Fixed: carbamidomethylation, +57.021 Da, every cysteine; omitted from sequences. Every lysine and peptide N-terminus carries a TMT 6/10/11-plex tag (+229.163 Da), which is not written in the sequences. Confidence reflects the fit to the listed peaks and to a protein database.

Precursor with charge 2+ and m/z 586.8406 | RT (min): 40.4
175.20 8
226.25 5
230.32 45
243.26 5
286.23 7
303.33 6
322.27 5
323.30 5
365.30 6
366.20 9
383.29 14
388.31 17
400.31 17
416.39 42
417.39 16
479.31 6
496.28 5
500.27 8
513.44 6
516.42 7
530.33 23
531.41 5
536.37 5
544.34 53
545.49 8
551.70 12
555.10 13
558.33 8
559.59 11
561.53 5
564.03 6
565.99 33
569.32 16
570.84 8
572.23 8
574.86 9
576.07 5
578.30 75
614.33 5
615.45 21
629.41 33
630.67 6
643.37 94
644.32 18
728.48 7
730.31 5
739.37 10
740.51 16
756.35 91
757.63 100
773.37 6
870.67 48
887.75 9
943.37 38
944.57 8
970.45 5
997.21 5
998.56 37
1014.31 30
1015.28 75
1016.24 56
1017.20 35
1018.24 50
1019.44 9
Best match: WQVINQR, 0.99
Modified residues: only the fixed ones
Calculated mass: 1171.6665 Da
Error: +0.1 ppm
Explained intensity: 55%
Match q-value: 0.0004
Protein match: Exportin-5 (XPO5, Q9HAV4)
Location: 931-937
Order not shown by the fragments: none
Peaks accounted for:
175.20 8 y1+
226.25 5 none
230.32 45 none
243.26 5 none
286.23 7 y2-NH3+
303.33 6 y2+
322.27 5 none
323.30 5 none
365.30 6 none
366.20 9 none
383.29 14 none
388.31 17 a1+
400.31 17 y3-NH3+
416.39 42 b1+
417.39 16 none
479.31 6 none
496.28 5 none
500.27 8 none
513.44 6 y4-NH3+
516.42 7 a2+
530.33 23 y4+
531.41 5 y4+ 13C
536.37 5 none
544.34 53 b2+
545.49 8 b2+ 13C
551.70 12 none
555.10 13 none
558.33 8 none
559.59 11 none
561.53 5 none
564.03 6 none
565.99 33 none
569.32 16 none
570.84 8 none
572.23 8 none
574.86 9 none
576.07 5 none
578.30 75 precursor-H2O++
614.33 5 none
615.45 21 a3+
629.41 33 y5+
630.67 6 none
643.37 94 b3+
644.32 18 b3+ 13C
728.48 7 a4+
730.31 5 none
739.37 10 b4-NH3+ or y6-H2O+
740.51 16 y6-NH3+
756.35 91 b4+
757.63 100 y6+
773.37 6 none
870.67 48 b5+
887.75 9 none
943.37 38 none
944.57 8 none
970.45 5 none
997.21 5 none
998.56 37 b6+
1014.31 30 none
1015.28 75 none
1016.24 56 none
1017.20 35 none
1018.24 50 none
1019.44 9 none

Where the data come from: The sample under study is from Homo sapiens. Sample conditions: run type: fraction series; material: hiPSC-derived pancreatic endocrine cells and adult pancreatic islets (mixed in TMT pool); extract: basic pH reversed-phase peptide fraction. enzyme=trypsin. The spectra come from Orbitrap Fusion, and fragmentation was by CID. Fragment m/z values are accurate only to about 0.5.